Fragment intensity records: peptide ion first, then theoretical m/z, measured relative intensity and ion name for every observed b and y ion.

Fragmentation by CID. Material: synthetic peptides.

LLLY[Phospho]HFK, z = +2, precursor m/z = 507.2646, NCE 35
(147.1128 200) y1;
(227.1754 2800) b2;
(294.1812 300) y2;
(340.2595 400) b3;
(394.1806 2700) y5^2+;
(431.2401 300) y3;
(450.7226 2600) y6^2+;
(583.2891 200) b4;
(674.2698 5898) y4;
(720.3480 400) b5;
(787.3539 10000) y5;
(867.4164 300) b6;
(900.4379 400) y6

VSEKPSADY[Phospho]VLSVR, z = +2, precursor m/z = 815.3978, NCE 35
(274.1874 100) y2;
(316.1503 100) b3;
(361.2194 400) y3;
(444.2453 400) b4;
(474.3035 300) y4;
(541.2980 100) b5;
(573.3719 200) y5;
(578.7498 100) b10^2+;
(593.7788 600) y10^2+;
(628.3301 100) b6;
(657.8263 1700) y11^2+;
(699.3672 200) b7;
(722.3476 400) y12^2+;
(765.8636 2300) y13^2+;
(931.4285 500) y7;
(1002.4656 500) y8;
(1089.4976 900) y9;
(1156.4922 200) b10;
(1186.5504 10000) y10;
(1269.5763 300) b11;
(1455.6768 200) b13

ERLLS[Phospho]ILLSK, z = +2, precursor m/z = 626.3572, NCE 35
(234.1448 5200) y2;
(286.1510 1801) b2;
(287.2021 800) y5^2+;
(340.1624 1100) b5^2+;
(347.2289 3999) y3;
(396.7044 4700) b6^2+;
(399.2350 2100) b3;
(427.2433 1500) y7^2+;
(453.2464 1500) b7^2+;
(460.3130 7402) y4;
(483.7854 2600) y8^2+;
(509.7885 3501) b8^2+;
(512.3191 9600) b4;
(553.3045 3601) b9^2+;
(561.8359 7998) y9^2+;
(573.3970 10000) y5;
(679.3174 900) b5;
(740.3954 3899) y6;
(792.4016 900) b6;
(853.4794 1400) y7;
(905.4856 2800) b7;
(966.5635 1899) y8;
(1018.5696 3401) b8;
(1105.6017 2400) b9;
(1122.6647 1300) y9

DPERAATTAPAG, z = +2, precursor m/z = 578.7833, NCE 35
(244.1292 4800) y3;
(315.1663 1500) y4;
(416.2140 600) y5;
(457.2223 700) b9^2+;
(472.7434 100) y10^2+;
(498.2307 100) b4;
(505.7487 1000) b10^2+;
(517.2617 1300) y6;
(521.2698 300) y11^2+;
(541.2673 2600) b11^2+;
(569.2678 1200) b5;
(588.2988 100) y7;
(640.3049 1600) b6;
(741.3526 1100) b7;
(842.4003 2500) b8;
(913.4374 10000) b9

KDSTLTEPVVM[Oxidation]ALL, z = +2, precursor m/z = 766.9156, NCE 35
(245.1860 213) y2;
(316.2231 213) y3;
(432.2089 319) b4;
(463.2585 638) y4;
(545.2930 1170) b5;
(562.3269 638) y5;
(609.3077 1383) b11^2+;
(644.8263 10000) b12^2+;
(646.3406 2021) b6;
(661.3953 213) y6;
(701.3683 5532) b13^2+;
(758.4481 5532) y7;
(775.3832 4363) b7;
(872.4360 213) b8;
(887.4907 1277) y8;
(971.5044 1702) b9;
(988.5383 958) y9;
(1070.5729 2446) b10;
(1101.6224 319) y10;
(1217.6083 1170) b11;
(1288.6454 1383) b12;
(1289.7021 638) y12

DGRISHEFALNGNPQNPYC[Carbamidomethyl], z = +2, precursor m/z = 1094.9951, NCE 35
(329.1568 100) b3;
(342.1118 300) y2;
(439.1646 3000) y3;
(442.2408 300) b4;
(529.2729 400) b5;
(553.2075 1500) y4;
(620.8071 200) b11^2+;
(649.3178 200) b12^2+;
(666.3318 1200) b6;
(681.2661 200) y5;
(706.3393 300) b13^2+;
(754.8657 200) b14^2+;
(778.3188 7402) y6;
(795.3744 2100) b7;
(818.8950 900) b15^2+;
(830.8622 200) y14^2+;
(874.3783 300) y15^2+;
(875.9164 3101) b16^2+;
(892.3618 900) y7;
(924.4428 1700) b17^2+;
(930.9203 200) y16^2+;
(942.4428 2700) b8;
(949.3832 1600) y8;
(1005.9745 8101) b18^2+;
(1008.9709 1000) y17^2+;
(1013.4799 2800) b9;
(1037.4816 4500) y18^2+;
(1063.4261 4399) y9;
(1126.5640 3899) b10;
(1176.5103 1100) y10;
(1240.6069 3201) b11;
(1247.5474 900) y11;
(1297.6284 1200) b12;
(1394.6157 1801) y12;
(1411.6713 10000) b13;
(1508.7241 500) b14;
(1523.6583 500) y13;
(1636.7826 2100) b15;
(1660.7173 400) y14;
(1747.7493 200) y15;
(1750.8256 4600) b16;
(1860.8334 100) y16

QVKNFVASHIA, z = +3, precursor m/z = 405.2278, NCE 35
(203.1390 300) y2;
(249.6372 400) y5^2+;
(299.1714 300) y6^2+;
(309.1739 200) b5^2+;
(340.1979 200) y3;
(358.7081 3000) b6^2+;
(372.7056 200) y7^2+;
(394.2267 2000) b7^2+;
(427.2299 700) y4;
(493.7745 500) y9^2+;
(498.2671 10000) y5;
(506.2722 500) b9^2+;
(597.3355 400) y6;
(617.3406 600) b5;
(716.4090 100) b6

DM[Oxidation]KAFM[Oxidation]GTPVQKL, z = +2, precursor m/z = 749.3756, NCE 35
(260.1969 816) y2;
(263.0696 408) b2;
(343.2158 204) y6^2+;
(371.7265 919) y7^2+;
(378.6564 204) b6^2+;
(388.2554 510) y3;
(391.1646 510) b3;
(457.6910 204) b8^2+;
(462.2017 510) b4;
(487.3239 306) y4;
(506.2173 204) b9^2+;
(518.7784 306) y9^2+;
(554.2970 816) y10^2+;
(555.7515 204) b10^2+;
(584.3766 4592) y5;
(609.2701 714) b5;
(618.3445 4795) y11^2+;
(619.7808 1531) b11^2+;
(683.8283 5000) b12^2+;
(685.4243 5000) y6;
(691.8622 10000) y12^2+;
(742.4457 919) y7;
(756.3055 306) b6;
(813.3270 102) b7;
(889.4811 919) y8;
(914.3746 2245) b8;
(1011.4274 102) b9;
(1036.5496 1735) y9;
(1107.5867 1735) y10;
(1110.4958 1327) b10;
(1235.6816 306) y11;
(1238.5544 2142) b11

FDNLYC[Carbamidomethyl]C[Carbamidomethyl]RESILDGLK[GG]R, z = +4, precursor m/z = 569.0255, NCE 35
(175.1190 400) y1;
(234.8013 800) y5^3+;
(263.1026 1400) b2;
(265.6741 500) y3^2+;
(294.1848 1700) y4^2+;
(351.6983 1300) y5^2+;
(377.1456 900) b3;
(408.2403 1100) y6^2+;
(417.2568 3301) y2;
(434.2492 200) y10^3+;
(464.7823 200) y7^2+;
(490.2296 1100) b4;
(508.2984 200) y8^2+;
(530.3409 1100) y3;
(540.9363 3799) y12^3+;
(587.3624 2900) y4;
(595.2908 3899) y13^3+;
(629.7526 400) b9^2+;
(632.9855 2500) y14^3+;
(650.8702 200) y10^2+;
(653.2930 1100) b5;
(670.9998 10000) y15^3+;
(673.2686 1400) b10^2+;
(700.3277 100) b16^3+;
(702.3893 4900) y5;
(709.3421 1000) y16^3+;
(729.8107 2700) b11^2+;
(730.8856 1400) y11^2+;
(786.3527 700) b12^2+;
(810.9009 900) y12^2+;
(813.3236 100) b6;
(815.4734 1200) y6;
(843.8661 1500) b13^2+;
(872.3769 1300) b14^2+;
(892.4326 1600) y13^2+;
(928.5574 300) y7;
(948.9745 100) y14^2+

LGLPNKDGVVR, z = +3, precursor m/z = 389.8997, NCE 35
(171.1128 600) b2;
(175.1190 300) y1;
(273.1557 200) y5^2+;
(274.1874 1801) y2;
(284.1969 1700) b3;
(312.1974 1000) b6^2+;
(337.2032 200) y6^2+;
(369.7109 1200) b7^2+;
(373.2558 900) y3;
(381.2496 700) b4;
(398.2216 100) b8^2+;
(430.2773 1600) y4;
(442.7511 10000) y8^2+;
(447.7558 500) b9^2+;
(499.2931 1899) y9^2+;
(527.8038 3000) y10^2+;
(545.3042 2900) y5;
(623.3875 100) b6

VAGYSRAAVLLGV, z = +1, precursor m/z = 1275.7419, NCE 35
(634.3307 900) b6;
(705.3679 300) b7;
(776.4050 300) b8;
(798.5196 300) y8;
(875.4734 600) b9;
(885.5516 400) y9;
(988.5574 800) b10;
(1048.6150 300) y10;
(1101.6415 1100) b11;
(1105.6365 700) y11;
(1158.6630 1300) b12;
(1176.6736 10000) y12

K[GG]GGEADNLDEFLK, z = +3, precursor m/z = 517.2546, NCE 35
(147.1128 100) y1;
(260.1969 400) y2;
(279.1375 100) b5^2+;
(336.6510 700) b6^2+;
(382.7131 900) y6^2+;
(393.6725 1899) b7^2+;
(407.2653 700) y3;
(439.7346 1700) y7^2+;
(450.2145 7300) b8^2+;
(486.2307 800) b4;
(497.2480 400) y8^2+;
(507.7280 1000) b9^2+;
(532.7666 100) y9^2+;
(536.3079 1700) y4;
(557.2678 700) b5;
(572.2493 200) b10^2+;
(645.7835 400) b11^2+;
(651.3348 10000) y5;
(654.3093 200) y12^2+;
(672.2947 1300) b6;
(702.3255 1600) b12^2+;
(764.4189 1600) y6;
(786.3376 1801) b7;
(878.4618 400) y7

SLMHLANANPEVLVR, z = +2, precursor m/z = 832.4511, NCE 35
(274.1874 200) y2;
(387.2714 800) y3;
(469.2228 1700) b4;
(476.7371 100) b9^2+;
(486.3398 800) y4;
(525.2635 100) b10^2+;
(541.8013 100) y10^2+;
(582.3068 3601) b5;
(589.7848 200) b11^2+;
(598.3433 100) y11^2+;
(615.3824 300) y5;
(639.3190 100) b12^2+;
(653.3439 2900) b6;
(666.8727 4800) y12^2+;
(695.8610 300) b13^2+;
(712.4352 3999) y6;
(732.3930 2300) y13^2+;
(745.3952 400) b14^2+;
(767.3868 2100) b7;
(788.9351 1400) y14^2+;
(826.4781 1400) y7;
(838.4240 900) b8;
(897.5153 2700) y8;
(952.4669 2600) b9;
(1011.5582 5000) y9;
(1049.5197 200) b10;
(1082.5953 10000) y10;
(1178.5623 800) b11;
(1195.6793 3999) y11;
(1277.6307 1400) b12;
(1332.7383 500) y12;
(1390.7147 400) b13;
(1489.7832 1300) b14